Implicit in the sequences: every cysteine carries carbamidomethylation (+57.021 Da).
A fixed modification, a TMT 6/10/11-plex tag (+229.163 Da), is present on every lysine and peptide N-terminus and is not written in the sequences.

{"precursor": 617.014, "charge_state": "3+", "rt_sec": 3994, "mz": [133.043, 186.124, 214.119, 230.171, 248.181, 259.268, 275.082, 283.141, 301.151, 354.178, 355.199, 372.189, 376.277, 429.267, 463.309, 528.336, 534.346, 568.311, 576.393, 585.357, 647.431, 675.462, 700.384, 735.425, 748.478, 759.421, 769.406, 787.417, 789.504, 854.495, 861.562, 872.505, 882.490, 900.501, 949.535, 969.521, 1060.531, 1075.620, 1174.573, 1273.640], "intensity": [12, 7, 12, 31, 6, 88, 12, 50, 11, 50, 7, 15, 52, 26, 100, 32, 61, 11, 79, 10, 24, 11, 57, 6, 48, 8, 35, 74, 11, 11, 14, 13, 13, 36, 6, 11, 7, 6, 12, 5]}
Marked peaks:
376.277  y1
463.309  y2
576.393  y3
675.462  y4
789.504  y5
949.535  y6
429.267  b3
528.336  b4
585.357  b5
700.384  b6
787.417  b7
900.501  b8
1060.531  b9
1174.573  b10
1273.640  b11
769.406  b7-H2O
882.490  b8-H2O
759.421  a7
872.505  a8
186.124  internal-NV-CO
214.119  internal-NV
275.082  internal-CN
133.043  immonium C(cam)
230.171  whole tag
Best match: GAAVGDSLCNVLSK (0.99)
Modifications: only the fixed ones
Intensity explained: 61%
Bond coverage: 11 of 13
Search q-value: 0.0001
Organism: Bacillus subtilis
Measured neutral mass: 1848.020 Da

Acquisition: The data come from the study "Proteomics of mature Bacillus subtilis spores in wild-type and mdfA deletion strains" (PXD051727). The sample derives from Bacillus subtilis PY79. Sample details: strain: PY79; material: mature spores; extract: high pH reversed-phase peptide fraction; fraction: 5. The digestion used trypsin. Acquisition instrument: Orbitrap Fusion.